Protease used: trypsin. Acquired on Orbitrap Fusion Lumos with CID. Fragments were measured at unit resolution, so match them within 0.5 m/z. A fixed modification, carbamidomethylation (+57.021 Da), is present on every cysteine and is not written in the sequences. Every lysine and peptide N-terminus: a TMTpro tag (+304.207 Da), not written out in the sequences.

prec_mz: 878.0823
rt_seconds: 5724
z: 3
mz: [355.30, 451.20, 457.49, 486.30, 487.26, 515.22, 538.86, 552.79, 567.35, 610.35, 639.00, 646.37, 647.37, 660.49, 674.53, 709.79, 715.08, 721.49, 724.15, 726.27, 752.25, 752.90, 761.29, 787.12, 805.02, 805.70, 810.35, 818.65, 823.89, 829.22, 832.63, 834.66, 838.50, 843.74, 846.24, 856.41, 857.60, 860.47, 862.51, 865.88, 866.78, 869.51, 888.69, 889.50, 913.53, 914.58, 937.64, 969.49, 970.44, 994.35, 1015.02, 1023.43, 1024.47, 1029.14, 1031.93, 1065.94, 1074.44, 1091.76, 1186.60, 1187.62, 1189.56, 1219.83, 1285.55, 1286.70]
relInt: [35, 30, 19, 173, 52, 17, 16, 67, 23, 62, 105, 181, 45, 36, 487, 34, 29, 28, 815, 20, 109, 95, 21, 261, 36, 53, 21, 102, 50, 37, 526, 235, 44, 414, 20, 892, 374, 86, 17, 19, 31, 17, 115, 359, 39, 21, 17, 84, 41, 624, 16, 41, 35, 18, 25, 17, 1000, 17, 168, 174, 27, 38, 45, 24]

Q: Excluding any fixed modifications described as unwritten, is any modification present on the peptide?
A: No, nothing to report.

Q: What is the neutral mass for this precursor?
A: 2631.225 Da, from (m/z − 1.00728) × 3.

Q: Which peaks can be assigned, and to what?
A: {"y4": 486.30, "y5": 646.37, "y7": 856.41, "y8": 969.49, "y10": 1186.60, "y11": 1285.55, "b6 2+": 552.79, "b7 2+": 610.35, "b8 2+": 639.00, "b9 2+": 674.53, "b10 2+": 724.15, "b11 2+": 752.25, "b12 2+": 832.63, "b13 2+": 888.69, "b15 2+": 994.35, "b16 2+": 1074.44, "y7-H2O": 838.50, "y4 isotope": 487.26, "y5 isotope": 647.37, "y7 isotope": 857.60, "y8 isotope": 970.44, "y11 isotope": 1286.70}

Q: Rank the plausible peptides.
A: HQCTCIDGAVGCIPLCPQEL
Assignment confidence: high, 99%